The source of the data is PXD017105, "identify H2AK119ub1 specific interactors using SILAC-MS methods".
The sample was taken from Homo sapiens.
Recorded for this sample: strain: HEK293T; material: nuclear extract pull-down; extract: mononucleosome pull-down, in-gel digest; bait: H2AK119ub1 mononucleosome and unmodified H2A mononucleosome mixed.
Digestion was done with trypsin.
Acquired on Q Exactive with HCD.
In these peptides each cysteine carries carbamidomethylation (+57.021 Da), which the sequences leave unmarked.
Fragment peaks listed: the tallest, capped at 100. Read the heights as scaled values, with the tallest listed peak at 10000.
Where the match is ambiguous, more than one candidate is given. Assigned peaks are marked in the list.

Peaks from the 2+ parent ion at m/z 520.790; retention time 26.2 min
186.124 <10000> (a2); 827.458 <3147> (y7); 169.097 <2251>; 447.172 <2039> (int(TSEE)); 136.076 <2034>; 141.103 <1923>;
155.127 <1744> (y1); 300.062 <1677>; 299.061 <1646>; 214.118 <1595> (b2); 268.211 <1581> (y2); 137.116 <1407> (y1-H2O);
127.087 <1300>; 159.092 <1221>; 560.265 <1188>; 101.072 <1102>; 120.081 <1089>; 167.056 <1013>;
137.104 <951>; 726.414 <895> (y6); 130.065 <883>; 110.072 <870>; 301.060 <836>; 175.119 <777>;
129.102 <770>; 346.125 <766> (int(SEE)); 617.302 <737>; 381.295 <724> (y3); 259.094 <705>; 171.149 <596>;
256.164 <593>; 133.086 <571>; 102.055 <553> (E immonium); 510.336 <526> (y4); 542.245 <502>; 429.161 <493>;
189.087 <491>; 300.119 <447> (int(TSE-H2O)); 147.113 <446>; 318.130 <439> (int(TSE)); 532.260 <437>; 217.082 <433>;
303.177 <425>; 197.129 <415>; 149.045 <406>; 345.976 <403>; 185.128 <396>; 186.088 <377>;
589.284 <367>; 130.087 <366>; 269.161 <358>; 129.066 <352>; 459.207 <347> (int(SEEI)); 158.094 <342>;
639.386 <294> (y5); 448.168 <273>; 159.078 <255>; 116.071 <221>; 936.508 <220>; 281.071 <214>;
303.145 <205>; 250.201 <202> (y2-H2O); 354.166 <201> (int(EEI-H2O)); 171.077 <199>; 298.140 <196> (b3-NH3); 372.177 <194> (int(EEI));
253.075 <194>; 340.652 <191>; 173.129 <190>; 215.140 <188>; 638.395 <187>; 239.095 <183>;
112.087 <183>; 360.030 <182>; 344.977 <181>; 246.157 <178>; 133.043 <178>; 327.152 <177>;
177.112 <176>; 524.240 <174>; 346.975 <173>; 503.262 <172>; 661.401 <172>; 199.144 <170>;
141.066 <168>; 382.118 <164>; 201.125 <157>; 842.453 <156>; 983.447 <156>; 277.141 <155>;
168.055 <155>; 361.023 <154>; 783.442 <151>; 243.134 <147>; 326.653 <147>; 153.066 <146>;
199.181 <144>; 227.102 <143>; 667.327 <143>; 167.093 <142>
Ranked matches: {"NVTSEEILK[Label:13C(6)15N(2)]": "confident"}
PTMs: a heavy SILAC label on K9 | Calculated mass: 1039.5641 Da | Matched intensity: 41% | Backbone bonds with an ion: 7 of 8 | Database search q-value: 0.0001 | Organism: Homo sapiens